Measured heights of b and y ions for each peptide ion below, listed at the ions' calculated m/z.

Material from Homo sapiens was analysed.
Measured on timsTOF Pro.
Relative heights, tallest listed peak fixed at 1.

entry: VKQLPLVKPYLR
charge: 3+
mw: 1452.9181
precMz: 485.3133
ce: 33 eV
mz_values: [288.203, 338.711, 356.229, 388.245, 451.266, 493.313, 548.319, 676.414, 775.482, 888.567, 985.619, 1098.703]
intensity_values: [0.098, 0.569, 0.438, 0.751, 0.464, 0.170, 0.418, 0.817, 1.000, 0.490, 0.379, 0.314]
label: ["y2", "y5^2", "b3", "y6^2", "y3", "y8^2", "y4", "y5", "y6", "y7", "y8", "y9"]

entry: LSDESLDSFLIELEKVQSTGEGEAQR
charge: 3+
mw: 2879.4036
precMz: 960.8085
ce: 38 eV
mz_values: [316.150, 445.193, 531.744, 532.225, 581.278, 645.309, 645.326, 689.321, 746.343, 760.336, 766.389, 847.368, 847.390, 887.453, 994.436, 1068.041, 1118.558, 1175.100, 1218.616, 1220.604, 1340.651, 1349.647, 1384.167]
intensity_values: [0.599, 0.883, 0.562, 0.409, 0.810, 0.139, 0.606, 0.365, 0.175, 0.175, 0.817, 0.423, 0.569, 0.628, 0.401, 1.000, 0.657, 0.161, 0.606, 0.671, 0.467, 0.365, 0.715]
label: ["b3", "b4", "y10^2", "b5", "y11^2", "b6", "y12^2", "y6", "y7", "b7", "y14^2", "b8", "y8", "y16^2", "b9", "b19^2", "y20^2", "y21^2", "y22^2", "b11", "y24^2", "b12", "y25^2"]

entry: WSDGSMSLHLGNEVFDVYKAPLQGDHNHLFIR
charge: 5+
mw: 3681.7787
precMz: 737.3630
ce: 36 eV
mz_values: [548.355, 618.815, 675.357, 685.414, 723.884, 759.402, 799.457, 823.450, 936.516, 1012.029, 1085.563, 1108.565, 1114.499]
intensity_values: [0.469, 1.000, 0.628, 0.672, 0.823, 0.876, 0.938, 0.558, 0.575, 0.672, 0.655, 0.336, 0.416]
label: ["y4", "y10^2", "y11^2", "y5", "y12^2", "y13^2", "y6", "y14^2", "y7", "y17^2", "y18^2", "y9", "b10"]

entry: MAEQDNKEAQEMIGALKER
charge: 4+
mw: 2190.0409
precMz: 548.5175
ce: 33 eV
mz_values: [304.162, 337.203, 432.257, 459.266, 460.186, 473.700, 545.341, 616.378, 673.399, 786.483, 808.925, 917.524, 944.451, 946.393, 1017.431, 1046.566, 1145.489, 1374.705]
intensity_values: [0.527, 0.753, 0.633, 1.000, 0.380, 0.833, 0.307, 0.293, 0.860, 0.760, 0.520, 0.060, 0.540, 0.260, 0.420, 0.240, 0.267, 0.287]
label: ["y2", "y6^2", "y3", "y8^2", "b4", "b8^2", "y4", "y5", "y6", "y7", "y14^2", "y8", "b17^2", "b8", "b9", "y9", "b10", "y12"]